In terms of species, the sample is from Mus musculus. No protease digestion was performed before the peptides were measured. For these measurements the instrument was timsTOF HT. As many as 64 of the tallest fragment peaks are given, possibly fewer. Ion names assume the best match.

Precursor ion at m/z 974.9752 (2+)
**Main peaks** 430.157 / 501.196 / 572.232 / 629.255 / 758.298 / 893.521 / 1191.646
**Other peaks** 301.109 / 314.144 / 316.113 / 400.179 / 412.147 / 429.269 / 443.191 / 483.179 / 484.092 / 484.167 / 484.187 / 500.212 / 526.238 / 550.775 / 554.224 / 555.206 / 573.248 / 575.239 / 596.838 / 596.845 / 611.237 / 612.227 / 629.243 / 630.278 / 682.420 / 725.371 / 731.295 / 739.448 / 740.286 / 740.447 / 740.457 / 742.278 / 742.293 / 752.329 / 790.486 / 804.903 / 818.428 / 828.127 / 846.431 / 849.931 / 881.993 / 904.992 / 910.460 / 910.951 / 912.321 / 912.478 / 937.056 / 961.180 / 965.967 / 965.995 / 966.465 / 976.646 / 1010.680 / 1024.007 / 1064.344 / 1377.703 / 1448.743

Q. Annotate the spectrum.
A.
429.269: y4
682.420: y6 +PR
739.448: y7 +G
893.521: y9 +PG
1191.646: y12 +PSN
1377.703: y14 +GE
1448.743: y15 +A
910.460: y19++
316.113: b3 +[Acetyl]-SEG
430.157: b4 +N
501.196: b5 +A
572.232: b6 +A
629.255: b7 +G
758.298: b8 +E
412.147: b4-H2O
483.179: b5-H2O
484.167: b5-NH3
554.224: b6-H2O
555.206: b6-NH3
611.237: b7-H2O
612.227: b7-NH3
740.286: b8-H2O
752.329: b16-NH3++
965.967: precursor-H2O++
966.465: precursor-NH3++
314.144: internal-GNAA

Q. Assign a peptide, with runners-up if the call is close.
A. {"[Acetyl]-SEGNAAGEPSNPGGPRPLLS": "high, 99%"}

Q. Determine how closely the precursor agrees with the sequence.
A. Calculation gives m/z 974.9716, hence an error of +3.7 ppm.

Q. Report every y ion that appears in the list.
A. y4, y6, y7, y9, y12, y14, y15 and y19.